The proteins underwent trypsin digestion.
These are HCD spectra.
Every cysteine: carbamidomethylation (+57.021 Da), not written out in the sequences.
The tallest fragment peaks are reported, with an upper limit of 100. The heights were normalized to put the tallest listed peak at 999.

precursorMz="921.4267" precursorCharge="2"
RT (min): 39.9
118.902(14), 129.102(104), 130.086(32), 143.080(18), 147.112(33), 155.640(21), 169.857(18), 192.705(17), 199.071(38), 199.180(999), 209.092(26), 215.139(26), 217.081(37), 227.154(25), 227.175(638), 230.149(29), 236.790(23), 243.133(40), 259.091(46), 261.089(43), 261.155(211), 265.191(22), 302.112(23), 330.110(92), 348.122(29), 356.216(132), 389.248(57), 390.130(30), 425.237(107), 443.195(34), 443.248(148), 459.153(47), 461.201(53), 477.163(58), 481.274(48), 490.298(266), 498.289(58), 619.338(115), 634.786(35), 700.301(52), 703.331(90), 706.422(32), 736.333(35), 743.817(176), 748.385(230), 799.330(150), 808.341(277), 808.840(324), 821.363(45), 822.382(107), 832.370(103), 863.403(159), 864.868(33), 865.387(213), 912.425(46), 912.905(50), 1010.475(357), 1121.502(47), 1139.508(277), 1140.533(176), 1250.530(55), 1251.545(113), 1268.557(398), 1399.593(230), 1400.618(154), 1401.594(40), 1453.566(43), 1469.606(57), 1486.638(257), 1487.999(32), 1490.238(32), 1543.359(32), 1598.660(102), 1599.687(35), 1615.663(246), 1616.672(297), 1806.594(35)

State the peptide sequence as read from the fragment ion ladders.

For precursor m/z 921.4267 and charge 2+: neutral mass 1840.839 Da.

Start at 19.018 (water plus a proton) and follow the y series from the C-terminus:
y1 147.112: +128.094 = K
y2 261.155: +114.043 = N
y3 389.248: +128.093 = K
y4 490.298: +101.050 = T
y5 619.338: +129.040 = E
y6 748.385: +129.047 = E
y7 863.403: +115.018 = D
y8 1010.475: +147.072 = F
y9 1139.508: +129.033 = E
y10 1268.557: +129.049 = E
y11 1399.593: +131.036 = M
y12 1486.638: +87.045 = S
y13 1615.663: +129.025 = E
From the final y ion to the full peptide (MH+): 226.18 = maybe L/I + L/I

From the N-terminus, the b series, with one proton (1.007) as its origin:
b2 227.175: +226.168 = maybe L/I + L/I
b3 356.216: +129.041 = E
b4 443.248: +87.032 = S
b6 703.331: +260.083 = tentatively E + M, order unknown
b7 832.370: +129.039 = E

So far the sequence reads [226.168]ESMEEFDEETKNK, with masses in place of the unread parts.

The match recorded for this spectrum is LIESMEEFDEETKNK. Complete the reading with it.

LI weighs 226.168, for the gap of 226.168.
The whole peptide comes to 1840.840 Da, against 1840.839 measured.

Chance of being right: 99%
Ion assignments: 129.10: y1-H2O | 130.09: y1-NH3 | 147.11: y1 | 199.07: int(ES-H2O) | 199.18: a2 | 215.14: int(IE-CO) | 217.08: int(ES) | 227.18: b2 | 230.15: int(TK) | 243.13: int(IE) | 259.09: int(EE) | 261.09: int(ME) | 261.16: y2 | 330.11: int(ESM-H2O) | 348.12: int(ESM) | 356.22: b3 | 389.25: y3 | 390.13: int(MEE) | 425.24: b4-H2O | 443.25: b4 | 461.20: int(IESM) | 477.16: int(ESME) | 490.30: y4 | 619.34: y5 | 634.79: y10 2+ | 700.30: y11 2+ | 703.33: b6 | 743.82: y12 2+ | 748.39: y6 | 799.33: y13-H2O 2+ | 808.34: y13 2+ | 808.84: y13 2+ iso1 | 832.37: b7 | 863.40: y7 | 912.43: precursor-H2O 2+ | 912.91: precursor-NH3 2+ | 1010.48: y8 | 1121.50: y9-H2O | 1139.51: y9 | 1250.53: y10-H2O | 1251.55: y10-NH3 | 1268.56: y10 | 1399.59: y11 | 1469.61: y12-NH3 | 1486.64: y12 | 1598.66: y13-NH3 | 1615.66: y13 | 1616.67: y13 iso1